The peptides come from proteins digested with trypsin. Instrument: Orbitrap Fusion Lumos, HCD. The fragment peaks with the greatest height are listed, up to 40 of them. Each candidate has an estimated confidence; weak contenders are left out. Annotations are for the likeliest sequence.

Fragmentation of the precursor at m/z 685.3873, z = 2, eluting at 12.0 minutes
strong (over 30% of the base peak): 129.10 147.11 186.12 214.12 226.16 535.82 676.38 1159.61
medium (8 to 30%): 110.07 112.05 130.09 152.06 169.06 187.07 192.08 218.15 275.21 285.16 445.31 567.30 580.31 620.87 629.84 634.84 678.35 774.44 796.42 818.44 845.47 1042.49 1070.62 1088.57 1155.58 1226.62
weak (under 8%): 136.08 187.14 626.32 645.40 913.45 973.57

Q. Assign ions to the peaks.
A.
y1 +K	147.11
y2 +K	275.21
y4 +GL	445.31
y6 +AE	645.40
y7 +E	774.44
y8 +A	845.47
y9 +K	973.57
y10 +P	1070.62
y10++	535.82
y12++ +GL	620.87
b2 +EG	187.07
b8	796.42
y1-H2O	129.10
y1-NH3	130.09
b2-H2O	169.06
precursor-H2O++	676.38
int PKAEAE	626.32

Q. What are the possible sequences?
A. EGLPKAEAEGLKK - secure

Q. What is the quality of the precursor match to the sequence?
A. Against the calculated m/z of 685.3879, the error is -0.9 ppm.

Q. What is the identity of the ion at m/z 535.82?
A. At m/z 535.82 the ion is y10++, which denotes the last 10 residues (PKAEAEGLKK), charge 2+.

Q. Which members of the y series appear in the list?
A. y1, y2, y4, y6, y7, y8, y9, y10 and y12.

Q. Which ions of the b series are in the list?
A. b2 and b8.